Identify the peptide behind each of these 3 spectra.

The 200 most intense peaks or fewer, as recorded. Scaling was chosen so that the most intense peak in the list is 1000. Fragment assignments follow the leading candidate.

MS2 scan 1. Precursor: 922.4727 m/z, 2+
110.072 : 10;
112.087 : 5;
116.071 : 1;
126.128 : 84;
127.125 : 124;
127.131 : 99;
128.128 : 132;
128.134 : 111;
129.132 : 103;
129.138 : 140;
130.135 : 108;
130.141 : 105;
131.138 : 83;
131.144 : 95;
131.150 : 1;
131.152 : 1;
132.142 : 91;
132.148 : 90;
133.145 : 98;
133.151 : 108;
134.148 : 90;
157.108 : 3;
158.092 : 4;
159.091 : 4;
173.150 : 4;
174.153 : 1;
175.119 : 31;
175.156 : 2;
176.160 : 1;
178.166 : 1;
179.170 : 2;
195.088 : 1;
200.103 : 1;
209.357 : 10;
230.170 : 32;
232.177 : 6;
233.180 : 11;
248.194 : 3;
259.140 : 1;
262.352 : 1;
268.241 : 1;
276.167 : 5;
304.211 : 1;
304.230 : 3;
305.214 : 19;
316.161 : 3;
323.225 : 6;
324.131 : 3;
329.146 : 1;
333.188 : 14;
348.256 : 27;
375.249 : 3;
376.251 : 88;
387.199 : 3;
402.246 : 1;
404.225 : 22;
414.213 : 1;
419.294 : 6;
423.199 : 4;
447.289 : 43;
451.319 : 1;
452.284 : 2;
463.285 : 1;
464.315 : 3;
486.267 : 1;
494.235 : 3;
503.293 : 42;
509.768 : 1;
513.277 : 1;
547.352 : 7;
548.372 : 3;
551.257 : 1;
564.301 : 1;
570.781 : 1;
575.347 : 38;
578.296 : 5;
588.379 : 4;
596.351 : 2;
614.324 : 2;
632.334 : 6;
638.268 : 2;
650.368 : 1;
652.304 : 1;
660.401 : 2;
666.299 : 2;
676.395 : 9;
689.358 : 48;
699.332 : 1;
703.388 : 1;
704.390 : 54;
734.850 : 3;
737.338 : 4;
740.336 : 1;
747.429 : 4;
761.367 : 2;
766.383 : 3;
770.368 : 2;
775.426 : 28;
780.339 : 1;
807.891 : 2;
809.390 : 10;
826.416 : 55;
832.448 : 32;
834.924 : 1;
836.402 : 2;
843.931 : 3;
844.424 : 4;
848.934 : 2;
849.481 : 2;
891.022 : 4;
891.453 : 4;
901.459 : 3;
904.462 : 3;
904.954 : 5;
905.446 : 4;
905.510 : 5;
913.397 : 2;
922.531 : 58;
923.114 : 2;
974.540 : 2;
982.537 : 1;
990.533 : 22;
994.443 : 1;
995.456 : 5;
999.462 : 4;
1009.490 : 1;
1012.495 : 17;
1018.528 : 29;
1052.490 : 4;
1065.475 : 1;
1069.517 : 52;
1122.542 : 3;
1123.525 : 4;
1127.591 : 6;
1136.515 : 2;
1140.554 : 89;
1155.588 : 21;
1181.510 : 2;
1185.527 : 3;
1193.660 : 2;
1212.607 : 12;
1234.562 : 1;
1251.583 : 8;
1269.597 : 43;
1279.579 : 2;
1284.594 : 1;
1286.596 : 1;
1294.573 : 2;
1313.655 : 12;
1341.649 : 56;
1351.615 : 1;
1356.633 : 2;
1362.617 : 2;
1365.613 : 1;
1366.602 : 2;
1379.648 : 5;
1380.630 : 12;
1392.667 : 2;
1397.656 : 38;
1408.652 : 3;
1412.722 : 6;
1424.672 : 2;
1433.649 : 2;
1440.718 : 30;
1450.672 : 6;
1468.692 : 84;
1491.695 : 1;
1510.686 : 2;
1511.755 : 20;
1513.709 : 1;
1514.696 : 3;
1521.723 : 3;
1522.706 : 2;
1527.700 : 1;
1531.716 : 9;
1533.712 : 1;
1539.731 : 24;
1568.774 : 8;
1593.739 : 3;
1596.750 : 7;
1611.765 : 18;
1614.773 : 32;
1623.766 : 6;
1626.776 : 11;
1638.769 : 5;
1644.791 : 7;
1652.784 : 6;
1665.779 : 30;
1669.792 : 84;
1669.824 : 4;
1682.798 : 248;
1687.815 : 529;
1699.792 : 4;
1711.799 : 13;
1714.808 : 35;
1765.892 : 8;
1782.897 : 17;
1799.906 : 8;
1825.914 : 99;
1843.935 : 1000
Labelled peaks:
ion	m/z
y1	175.119
y2	276.167
y3	333.188
y4	404.225
y5	503.293
y6	632.334
y7	689.358
y8	826.416
y9	1012.495
y10	1069.517
y11	1140.554
y11(2+)	570.781
y12	1269.597
y13	1397.656
y13(2+)	699.332
y14	1468.692
y14(2+)	734.850
b1	376.251
b2	447.289
b3	575.347
b4	704.390
b5	775.426
b6	832.448
b7	1018.528
b8	1155.588
b8(2+)	578.296
b9	1212.607
b10	1341.649
b11	1440.718
b12	1511.755
b13	1568.774
b14	1669.824
y1-H2O	157.108
y1-NH3	158.092
y2-NH3	259.140
y3-NH3	316.161
y4-NH3	387.199
y5-NH3	486.267
y6-H2O	614.324
y8-NH3	809.390
y10-NH3	1052.490
y11-H2O	1122.542
y11-NH3	1123.525
y12-H2O	1251.583
y13-H2O	1379.648
y13-NH3	1380.630
y14-H2O	1450.672
b14-NH3	1652.784
a1	348.256
a2	419.294
a3	547.352
a4	676.395
a5	747.429
a7	990.533
a8	1127.591
a10	1313.655
a11	1412.722
prec	1843.935
internal HGE	324.131
internal AQE	329.146
internal HGEV	423.199
immonium H	110.072
immonium R-NH3	112.087
immonium W	159.091
intact tag	305.214
tag reporter	126.128
tag reporter	127.125
tag reporter	127.131
tag reporter	128.128
tag reporter	128.134
tag reporter	129.132
tag reporter	129.138
tag reporter	130.135
tag reporter	130.141
tag reporter	131.138
tag reporter	131.144
tag reporter	131.150
tag reporter	132.142
tag reporter	132.148
tag reporter	133.145
tag reporter	133.151
tag reporter	134.148
Candidates, best first:
1) [TMTpro]-AAQEAGWHGEVAGTR (confident, 99%)
Calculated monoisotopic mass: 1842.9297 Da
Explained intensity: 72%
Cleavages seen: 14 of 14
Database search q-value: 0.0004
Protein: Nicotinate-nucleotide pyrophosphorylase [carboxylating] (QPRT, A0A9F2R0D3)

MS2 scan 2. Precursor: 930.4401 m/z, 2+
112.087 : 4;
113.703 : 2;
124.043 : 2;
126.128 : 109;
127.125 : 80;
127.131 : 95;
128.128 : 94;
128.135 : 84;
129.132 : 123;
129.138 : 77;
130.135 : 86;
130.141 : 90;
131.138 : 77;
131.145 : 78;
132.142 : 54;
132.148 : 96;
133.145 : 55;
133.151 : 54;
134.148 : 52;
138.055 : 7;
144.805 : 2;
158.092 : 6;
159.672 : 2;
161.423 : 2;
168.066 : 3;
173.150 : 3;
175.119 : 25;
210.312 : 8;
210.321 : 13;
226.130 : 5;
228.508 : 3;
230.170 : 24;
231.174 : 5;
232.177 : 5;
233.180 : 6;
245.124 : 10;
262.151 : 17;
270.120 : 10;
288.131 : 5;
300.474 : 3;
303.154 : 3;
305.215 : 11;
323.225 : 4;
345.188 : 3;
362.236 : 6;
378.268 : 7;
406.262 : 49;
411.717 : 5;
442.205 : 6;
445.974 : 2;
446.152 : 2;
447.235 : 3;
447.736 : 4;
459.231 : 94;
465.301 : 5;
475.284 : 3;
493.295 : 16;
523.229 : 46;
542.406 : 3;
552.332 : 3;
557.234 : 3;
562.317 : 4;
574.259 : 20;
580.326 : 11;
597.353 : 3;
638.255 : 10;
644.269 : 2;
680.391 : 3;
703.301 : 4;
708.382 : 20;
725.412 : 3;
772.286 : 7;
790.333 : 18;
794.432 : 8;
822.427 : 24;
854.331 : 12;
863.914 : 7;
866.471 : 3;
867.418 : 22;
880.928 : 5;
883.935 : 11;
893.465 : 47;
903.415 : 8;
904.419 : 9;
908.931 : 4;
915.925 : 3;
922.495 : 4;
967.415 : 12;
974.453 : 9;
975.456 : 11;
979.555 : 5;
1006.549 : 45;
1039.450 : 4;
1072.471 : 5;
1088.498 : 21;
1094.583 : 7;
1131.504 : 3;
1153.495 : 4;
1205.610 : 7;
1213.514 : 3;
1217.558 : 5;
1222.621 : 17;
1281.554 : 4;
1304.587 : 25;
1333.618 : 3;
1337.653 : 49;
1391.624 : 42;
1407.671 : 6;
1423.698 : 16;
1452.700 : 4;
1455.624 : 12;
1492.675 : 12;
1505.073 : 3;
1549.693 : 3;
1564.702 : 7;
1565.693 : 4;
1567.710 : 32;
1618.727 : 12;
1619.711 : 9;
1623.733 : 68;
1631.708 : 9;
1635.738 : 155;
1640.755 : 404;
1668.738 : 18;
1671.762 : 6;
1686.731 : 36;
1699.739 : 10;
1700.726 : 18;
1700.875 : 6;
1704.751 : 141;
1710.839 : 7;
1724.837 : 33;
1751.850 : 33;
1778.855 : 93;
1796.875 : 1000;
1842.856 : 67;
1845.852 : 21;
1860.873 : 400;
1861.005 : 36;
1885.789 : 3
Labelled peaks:
ion	m/z
y1	175.119
y2	262.151
y4	523.229
y5	638.255
y7	854.331
y8	967.415
b1	406.262
b2	493.295
b3	580.326
b4	708.382
b5	822.427
b6	893.465
b7	1006.549
b9	1222.621
b10	1337.653
y1-NH3	158.092
y2-NH3	245.124
y3-CH4SO	345.188
y4-CH4SO	459.231
y5-CH4SO	574.259
y6-CH4SO	703.301
y7-CH4SO	790.333
y8-CH4SO	903.415
y9-CH4SO	974.453
y10-CH4SO	1088.498
b2-H2O	475.284
b3-H2O	562.317
b13-NH3	1668.738
a1	378.268
a2	465.301
a3	552.332
a4	680.391
a5	794.432
immonium R-NH3	112.087
intact tag	305.215
tag reporter	126.128
tag reporter	127.125
tag reporter	127.131
tag reporter	128.128
tag reporter	128.135
tag reporter	129.132
tag reporter	129.138
tag reporter	130.135
tag reporter	130.141
tag reporter	131.138
tag reporter	131.145
tag reporter	132.142
tag reporter	132.148
tag reporter	133.145
tag reporter	133.151
tag reporter	134.148
y8-CH4SO M+1	904.419
y9-CH4SO M+1	975.456
Candidates, best first:
1) [TMTpro]-TSSQNALSEDNM[Oxidation]SR (fairly confident, 90%)
Calculated monoisotopic mass: 1858.8652 Da
Explained intensity: 40%
Cleavages seen: 11 of 13
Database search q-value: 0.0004
Protein: Protein phosphatase 1 regulatory subunit (PPP1R12B, A0A9F5N2M2)

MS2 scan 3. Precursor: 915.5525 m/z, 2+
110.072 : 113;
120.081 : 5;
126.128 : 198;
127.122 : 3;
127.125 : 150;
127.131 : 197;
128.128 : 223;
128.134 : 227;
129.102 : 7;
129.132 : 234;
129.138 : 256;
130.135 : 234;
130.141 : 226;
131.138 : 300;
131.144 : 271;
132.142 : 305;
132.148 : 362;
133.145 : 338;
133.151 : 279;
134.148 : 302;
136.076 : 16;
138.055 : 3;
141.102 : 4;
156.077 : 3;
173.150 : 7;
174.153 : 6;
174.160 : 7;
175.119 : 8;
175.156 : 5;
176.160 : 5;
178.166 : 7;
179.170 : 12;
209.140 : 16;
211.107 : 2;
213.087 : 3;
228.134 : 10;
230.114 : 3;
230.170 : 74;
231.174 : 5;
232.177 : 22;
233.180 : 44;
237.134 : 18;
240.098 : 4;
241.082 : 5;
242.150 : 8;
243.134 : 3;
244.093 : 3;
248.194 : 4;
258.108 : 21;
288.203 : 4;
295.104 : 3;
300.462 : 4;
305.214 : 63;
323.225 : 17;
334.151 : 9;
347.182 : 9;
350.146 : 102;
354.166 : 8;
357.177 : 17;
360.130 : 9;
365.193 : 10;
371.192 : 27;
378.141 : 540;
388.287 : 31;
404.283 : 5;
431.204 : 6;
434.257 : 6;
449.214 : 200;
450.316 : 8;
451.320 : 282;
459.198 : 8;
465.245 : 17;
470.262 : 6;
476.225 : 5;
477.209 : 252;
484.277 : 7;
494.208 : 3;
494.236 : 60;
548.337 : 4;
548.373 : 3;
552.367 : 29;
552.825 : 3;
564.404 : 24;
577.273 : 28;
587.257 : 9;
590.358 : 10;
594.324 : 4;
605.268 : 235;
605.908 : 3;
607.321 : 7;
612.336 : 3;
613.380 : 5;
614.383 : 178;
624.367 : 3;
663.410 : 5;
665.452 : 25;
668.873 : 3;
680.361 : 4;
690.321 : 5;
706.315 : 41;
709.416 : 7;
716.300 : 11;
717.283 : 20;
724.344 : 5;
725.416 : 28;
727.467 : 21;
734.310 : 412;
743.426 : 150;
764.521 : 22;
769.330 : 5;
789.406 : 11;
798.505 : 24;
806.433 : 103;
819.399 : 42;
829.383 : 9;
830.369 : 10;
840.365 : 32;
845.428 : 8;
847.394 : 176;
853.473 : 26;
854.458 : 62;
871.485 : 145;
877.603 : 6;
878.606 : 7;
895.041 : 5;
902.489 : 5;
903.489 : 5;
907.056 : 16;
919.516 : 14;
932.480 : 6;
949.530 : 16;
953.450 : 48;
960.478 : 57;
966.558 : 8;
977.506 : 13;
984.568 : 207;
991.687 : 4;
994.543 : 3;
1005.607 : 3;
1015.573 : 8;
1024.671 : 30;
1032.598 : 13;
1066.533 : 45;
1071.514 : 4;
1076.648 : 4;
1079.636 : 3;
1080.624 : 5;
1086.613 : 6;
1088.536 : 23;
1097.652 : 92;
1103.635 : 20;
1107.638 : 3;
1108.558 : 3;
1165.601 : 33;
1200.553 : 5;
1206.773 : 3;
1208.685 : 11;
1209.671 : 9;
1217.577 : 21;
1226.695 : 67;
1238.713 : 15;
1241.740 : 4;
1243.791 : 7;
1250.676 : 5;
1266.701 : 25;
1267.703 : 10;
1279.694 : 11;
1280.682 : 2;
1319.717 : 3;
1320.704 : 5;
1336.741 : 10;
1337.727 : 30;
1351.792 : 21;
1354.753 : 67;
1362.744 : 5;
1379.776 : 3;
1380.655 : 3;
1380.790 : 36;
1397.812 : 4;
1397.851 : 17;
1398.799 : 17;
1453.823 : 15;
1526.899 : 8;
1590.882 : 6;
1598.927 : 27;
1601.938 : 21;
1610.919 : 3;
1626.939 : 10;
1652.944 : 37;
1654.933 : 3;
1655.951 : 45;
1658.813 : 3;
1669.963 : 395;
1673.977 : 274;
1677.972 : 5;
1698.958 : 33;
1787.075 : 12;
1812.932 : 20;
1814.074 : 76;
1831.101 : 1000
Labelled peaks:
ion	m/z
y1	451.320
y2	564.404
y3	727.467
y4	798.505
y6	1024.671
b1	434.257
b2	590.358
b4	806.433
b5	919.516
b6	1032.598
b7	1103.635
b8	1266.701
b9	1379.776
b4-NH3	789.406
b5-NH3	902.489
b6-NH3	1015.573
b7-NH3	1086.613
a3	663.410
a8	1238.713
a9	1351.792
immonium Y	136.076
intact tag	305.214
tag reporter	126.128
tag reporter	127.122
tag reporter	127.125
tag reporter	127.131
tag reporter	128.128
tag reporter	128.134
tag reporter	129.132
tag reporter	129.138
tag reporter	130.135
tag reporter	130.141
tag reporter	131.138
tag reporter	131.144
tag reporter	132.142
tag reporter	132.148
tag reporter	133.145
tag reporter	133.151
tag reporter	134.148
b5-NH3 M+1	903.489
b8 M+1	1267.703
Candidates, best first:
1) [TMTpro]-ERTDLIAYLK[TMTpro] (fairly confident, 90%)
Calculated monoisotopic mass: 1829.0908 Da
Explained intensity: 43%
Cleavages seen: 8 of 9
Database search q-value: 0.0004
Protein: Cytochrome c (LOC103054542, A0A9F2N5D5)

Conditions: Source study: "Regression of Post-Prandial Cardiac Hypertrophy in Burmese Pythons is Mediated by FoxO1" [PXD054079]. Origin (species): Python bivittatus. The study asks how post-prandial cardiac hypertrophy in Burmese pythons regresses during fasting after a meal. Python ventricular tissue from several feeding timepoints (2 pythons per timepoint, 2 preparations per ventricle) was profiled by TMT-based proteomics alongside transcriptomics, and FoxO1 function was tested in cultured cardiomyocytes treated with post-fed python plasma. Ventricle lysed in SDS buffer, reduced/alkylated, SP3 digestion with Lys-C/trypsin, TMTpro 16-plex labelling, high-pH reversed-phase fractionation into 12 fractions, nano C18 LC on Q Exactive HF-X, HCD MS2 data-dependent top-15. Enzymatic digestion was performed using trypsin. Measured on Q Exactive HF-X. Fragment peaks have been charge-reduced to 1+ wherever their charge could be determined.